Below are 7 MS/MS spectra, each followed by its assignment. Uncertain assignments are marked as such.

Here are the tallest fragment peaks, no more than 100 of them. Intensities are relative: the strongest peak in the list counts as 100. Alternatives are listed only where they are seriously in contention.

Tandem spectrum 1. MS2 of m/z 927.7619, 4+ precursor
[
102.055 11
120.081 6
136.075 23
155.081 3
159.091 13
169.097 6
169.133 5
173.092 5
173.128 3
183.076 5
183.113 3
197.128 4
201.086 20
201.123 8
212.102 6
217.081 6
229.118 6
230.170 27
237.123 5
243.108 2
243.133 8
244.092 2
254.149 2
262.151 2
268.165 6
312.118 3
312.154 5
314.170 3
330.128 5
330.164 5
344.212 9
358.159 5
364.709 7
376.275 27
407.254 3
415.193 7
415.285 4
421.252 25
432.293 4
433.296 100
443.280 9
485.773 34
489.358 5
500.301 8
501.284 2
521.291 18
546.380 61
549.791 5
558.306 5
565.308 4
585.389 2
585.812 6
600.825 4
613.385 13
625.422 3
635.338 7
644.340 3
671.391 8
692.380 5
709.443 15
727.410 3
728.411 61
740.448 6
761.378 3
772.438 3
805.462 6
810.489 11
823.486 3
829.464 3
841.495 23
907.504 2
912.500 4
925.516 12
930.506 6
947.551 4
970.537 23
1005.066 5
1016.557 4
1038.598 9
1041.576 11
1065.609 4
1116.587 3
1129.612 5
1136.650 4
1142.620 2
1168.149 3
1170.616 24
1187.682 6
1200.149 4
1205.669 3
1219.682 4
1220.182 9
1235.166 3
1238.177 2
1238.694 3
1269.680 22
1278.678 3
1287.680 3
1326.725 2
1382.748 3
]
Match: (+229.16)-NVGLDIEAEVPAVK(+229.16)DM(+15.99)LEASILDTYLGK(+229.16) isolated at M+1
Match confidence: confident
Not ruled out: none
Backbone bonds with an ion: 21 of 27
Fragment ions: {"Imm-E": 102.06, "Imm-Y": 136.08, "internal PA": 169.10, "internal VP-CO": 169.13, "internal EA-CO": 173.09, "internal SI-CO": 173.13, "internal EA-H2O": 183.08, "internal SI-H2O": 183.11, "internal VP": 197.13, "internal EA": 201.09, "internal SI": 201.12, "internal DT": 217.08, "internal LD": 229.12, "cleaved tag": 230.17, "internal IE": 243.13, "internal VPA": 268.17, "internal EAE-H2O": 312.12, "internal LDT-H2O": 312.15, "internal IEA": 314.17, "internal EAE": 330.13, "internal LDT": 330.16, "b1": 344.21, "internal DIE": 358.16, "y1": 376.28, "a2": 415.29, "y2": 433.30, "b2": 443.28, "b3": 500.30, "y3": 546.38, "a4": 585.39, "b4": 613.39, "internal PAVK(+229.16)": 625.42, "y4": 709.44, "b5": 728.41, "internal PAVK(+229.16)D": 740.45, "y5": 810.49, "b6-H2O": 823.49, "b6": 841.50, "y6-H2O": 907.50, "y6": 925.52, "b14^2+": 947.55, "b7": 970.54, "b15^2+": 1005.07, "y7": 1038.60, "b8": 1041.58, "a9": 1142.62, "b9": 1170.62, "y18-CH4SO^2+": 1187.68, "y18^2+": 1219.68, "y18^2+ isotope": 1220.18, "b19^2+": 1235.17, "b10": 1269.68, "b20^2+": 1278.68, "b22-H2O^2+": 1382.75}

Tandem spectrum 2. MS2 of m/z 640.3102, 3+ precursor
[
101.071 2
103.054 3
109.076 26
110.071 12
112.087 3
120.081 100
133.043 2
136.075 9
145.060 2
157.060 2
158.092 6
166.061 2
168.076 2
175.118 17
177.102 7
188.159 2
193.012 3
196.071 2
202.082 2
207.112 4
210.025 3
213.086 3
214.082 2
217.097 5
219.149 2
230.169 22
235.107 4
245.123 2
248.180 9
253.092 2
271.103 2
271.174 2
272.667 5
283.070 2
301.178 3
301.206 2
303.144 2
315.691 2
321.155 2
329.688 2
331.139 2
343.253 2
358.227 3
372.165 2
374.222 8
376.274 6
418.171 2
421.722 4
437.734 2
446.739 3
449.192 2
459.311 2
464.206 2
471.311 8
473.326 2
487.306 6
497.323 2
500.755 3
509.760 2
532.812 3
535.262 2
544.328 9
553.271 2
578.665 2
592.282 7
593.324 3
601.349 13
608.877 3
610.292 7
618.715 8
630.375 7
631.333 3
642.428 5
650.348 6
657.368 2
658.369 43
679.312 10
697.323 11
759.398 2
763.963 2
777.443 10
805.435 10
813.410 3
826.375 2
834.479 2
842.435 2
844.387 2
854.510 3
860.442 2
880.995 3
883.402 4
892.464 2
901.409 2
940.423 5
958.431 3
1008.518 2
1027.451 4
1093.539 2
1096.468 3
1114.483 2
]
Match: none found

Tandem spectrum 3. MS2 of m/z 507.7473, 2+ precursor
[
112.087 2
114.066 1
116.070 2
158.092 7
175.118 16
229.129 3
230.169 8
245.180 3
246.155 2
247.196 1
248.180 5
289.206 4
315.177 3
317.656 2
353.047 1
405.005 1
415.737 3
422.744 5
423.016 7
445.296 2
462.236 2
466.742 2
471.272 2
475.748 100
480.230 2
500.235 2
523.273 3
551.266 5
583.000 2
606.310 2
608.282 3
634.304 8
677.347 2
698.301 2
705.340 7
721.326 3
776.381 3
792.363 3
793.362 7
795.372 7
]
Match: (+229.16)-SM(+31.99)AM(+15.99)AAR
Match confidence: probable
Not ruled out: none
Backbone bonds with an ion: 5 of 6 | Taxon: Mus musculus
Fragment ions: {"Imm-R-NH3": 112.09, "y1-NH3": 158.09, "y1": 175.12, "y2-NH3": 229.13, "cleaved tag": 230.17, "y2": 246.16, "a1": 289.21, "precursor-CH4SO^2+": 475.75, "b2": 480.23, "a3": 523.27, "b3": 551.27, "b4-CH4SO": 634.30, "b4": 698.30, "b5-CH4SO": 705.34, "b6-CH4SO": 776.38}

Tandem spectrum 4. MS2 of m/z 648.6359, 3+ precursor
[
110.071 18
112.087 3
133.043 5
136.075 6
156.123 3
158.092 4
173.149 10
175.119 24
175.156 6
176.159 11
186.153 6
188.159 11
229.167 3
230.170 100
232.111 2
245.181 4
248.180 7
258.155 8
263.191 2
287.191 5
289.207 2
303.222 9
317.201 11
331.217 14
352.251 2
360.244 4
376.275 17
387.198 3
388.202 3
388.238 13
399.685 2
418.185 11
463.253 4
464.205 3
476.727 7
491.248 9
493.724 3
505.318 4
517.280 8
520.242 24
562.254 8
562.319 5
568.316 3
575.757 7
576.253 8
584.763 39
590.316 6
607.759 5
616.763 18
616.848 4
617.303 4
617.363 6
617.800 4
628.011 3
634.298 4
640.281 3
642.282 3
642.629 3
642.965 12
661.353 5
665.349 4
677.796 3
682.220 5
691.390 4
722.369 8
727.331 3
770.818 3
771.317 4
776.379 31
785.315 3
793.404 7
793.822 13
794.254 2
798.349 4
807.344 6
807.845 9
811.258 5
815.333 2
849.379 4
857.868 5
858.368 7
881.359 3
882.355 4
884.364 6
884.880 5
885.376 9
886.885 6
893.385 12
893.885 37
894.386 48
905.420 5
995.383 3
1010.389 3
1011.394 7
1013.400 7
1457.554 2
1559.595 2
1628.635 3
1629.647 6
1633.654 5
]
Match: unassigned

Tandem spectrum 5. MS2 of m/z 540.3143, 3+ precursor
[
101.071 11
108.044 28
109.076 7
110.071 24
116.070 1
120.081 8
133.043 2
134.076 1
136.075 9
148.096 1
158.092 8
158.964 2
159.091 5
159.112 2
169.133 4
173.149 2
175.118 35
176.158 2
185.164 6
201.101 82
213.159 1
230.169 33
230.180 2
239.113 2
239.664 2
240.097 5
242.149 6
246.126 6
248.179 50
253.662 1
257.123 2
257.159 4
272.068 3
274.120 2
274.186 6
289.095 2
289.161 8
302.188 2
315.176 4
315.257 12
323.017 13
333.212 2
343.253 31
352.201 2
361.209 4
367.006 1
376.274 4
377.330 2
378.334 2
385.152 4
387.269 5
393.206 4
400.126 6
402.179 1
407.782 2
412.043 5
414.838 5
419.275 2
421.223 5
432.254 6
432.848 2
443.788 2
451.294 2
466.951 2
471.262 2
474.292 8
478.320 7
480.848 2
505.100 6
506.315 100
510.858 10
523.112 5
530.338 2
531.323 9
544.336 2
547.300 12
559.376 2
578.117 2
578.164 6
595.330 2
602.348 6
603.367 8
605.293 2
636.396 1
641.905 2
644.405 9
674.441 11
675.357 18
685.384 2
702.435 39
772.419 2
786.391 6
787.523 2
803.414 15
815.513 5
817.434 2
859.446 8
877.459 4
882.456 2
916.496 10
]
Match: (+229.16)-LYPVLQQC(+57.02)LVR isolated at M+1
Match confidence: confident
Not ruled out: none
Backbone bonds with an ion: 10 of 10 | Taxon: Mus musculus
Fragment ions: {"Imm-Q": 101.07, "Imm-C(cam)": 133.04, "Imm-Y": 136.08, "y1-NH3": 158.09, "y1": 175.12, "cleaved tag": 230.17, "y2-NH3": 257.16, "y2": 274.19, "a1": 315.26, "b1": 343.25, "y3": 387.27, "internal QC(+57.02)L": 402.18, "a2": 478.32, "b2": 506.32, "y4": 547.30, "b3": 603.37, "a4": 674.44, "y5": 675.36, "b4": 702.44, "y6-NH3": 786.39, "a5": 787.52, "y6": 803.41, "b5": 815.51, "y7": 916.50}

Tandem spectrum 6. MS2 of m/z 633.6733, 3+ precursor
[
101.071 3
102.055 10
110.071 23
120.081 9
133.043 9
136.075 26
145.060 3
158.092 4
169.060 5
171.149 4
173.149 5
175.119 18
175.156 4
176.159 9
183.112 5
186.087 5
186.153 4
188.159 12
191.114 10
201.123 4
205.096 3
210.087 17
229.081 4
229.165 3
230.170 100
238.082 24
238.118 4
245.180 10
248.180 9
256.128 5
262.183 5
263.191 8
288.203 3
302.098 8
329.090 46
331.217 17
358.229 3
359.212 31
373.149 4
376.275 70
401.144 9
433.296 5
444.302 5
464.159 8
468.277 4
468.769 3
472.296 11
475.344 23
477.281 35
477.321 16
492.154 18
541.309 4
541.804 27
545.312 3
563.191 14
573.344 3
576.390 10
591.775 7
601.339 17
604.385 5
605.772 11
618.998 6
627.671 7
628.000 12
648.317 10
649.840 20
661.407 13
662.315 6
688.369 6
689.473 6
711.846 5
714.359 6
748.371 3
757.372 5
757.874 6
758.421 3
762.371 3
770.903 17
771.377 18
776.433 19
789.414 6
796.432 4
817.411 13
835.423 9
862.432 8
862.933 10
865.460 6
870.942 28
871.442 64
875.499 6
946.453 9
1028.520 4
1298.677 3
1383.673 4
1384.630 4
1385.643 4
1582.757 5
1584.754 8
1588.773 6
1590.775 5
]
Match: unidentified

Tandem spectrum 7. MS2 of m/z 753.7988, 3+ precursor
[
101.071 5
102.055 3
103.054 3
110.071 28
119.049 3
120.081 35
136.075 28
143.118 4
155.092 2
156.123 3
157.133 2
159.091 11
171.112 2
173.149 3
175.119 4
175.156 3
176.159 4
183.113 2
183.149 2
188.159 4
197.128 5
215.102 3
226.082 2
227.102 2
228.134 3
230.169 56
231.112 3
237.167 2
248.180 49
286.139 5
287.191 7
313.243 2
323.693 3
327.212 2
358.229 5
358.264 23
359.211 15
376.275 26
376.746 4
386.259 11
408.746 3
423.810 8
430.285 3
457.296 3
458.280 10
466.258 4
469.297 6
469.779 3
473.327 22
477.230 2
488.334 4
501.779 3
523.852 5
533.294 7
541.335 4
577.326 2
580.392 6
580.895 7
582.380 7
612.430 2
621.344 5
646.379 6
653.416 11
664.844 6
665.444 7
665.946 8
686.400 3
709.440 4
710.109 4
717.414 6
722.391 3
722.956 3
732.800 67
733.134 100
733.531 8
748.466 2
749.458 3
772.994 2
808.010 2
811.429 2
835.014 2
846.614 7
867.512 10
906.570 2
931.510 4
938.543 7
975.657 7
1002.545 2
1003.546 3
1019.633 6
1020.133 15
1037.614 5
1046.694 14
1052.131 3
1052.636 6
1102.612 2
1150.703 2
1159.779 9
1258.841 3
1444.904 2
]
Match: (+229.16)-VQQQTRLEAEK(+229.16)LK(+229.16) isolated at M+1
Match confidence: possible
Not ruled out: none
Fragment ions: {"Imm-Q": 101.07, "Imm-E": 102.06, "cleaved tag": 230.17, "y1-H2O": 358.26, "y1": 376.28, "y3^2+": 423.81, "b2": 457.30, "y4^2+": 488.33, "y5^2+": 523.85, "y8^2+": 722.96, "y3": 846.61, "y4": 975.66, "y5": 1046.69}

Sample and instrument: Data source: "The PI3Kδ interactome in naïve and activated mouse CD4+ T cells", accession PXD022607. Taxonomy: Mus musculus. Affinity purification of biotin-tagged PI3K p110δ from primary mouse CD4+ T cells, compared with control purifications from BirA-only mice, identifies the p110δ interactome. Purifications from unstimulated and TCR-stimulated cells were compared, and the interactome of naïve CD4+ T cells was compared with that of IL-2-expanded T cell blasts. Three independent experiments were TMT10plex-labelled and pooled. Sample conditions: material: CD4+ T cell blasts; extract: streptavidin affinity purification; mixed: p110δ-AviTag vs control pull-down, unstimulated vs TCR-stimulated. Proteins were cut into peptides with trypsin. Spectra were acquired by HCD fragmentation; the instrument was Q Exactive Plus.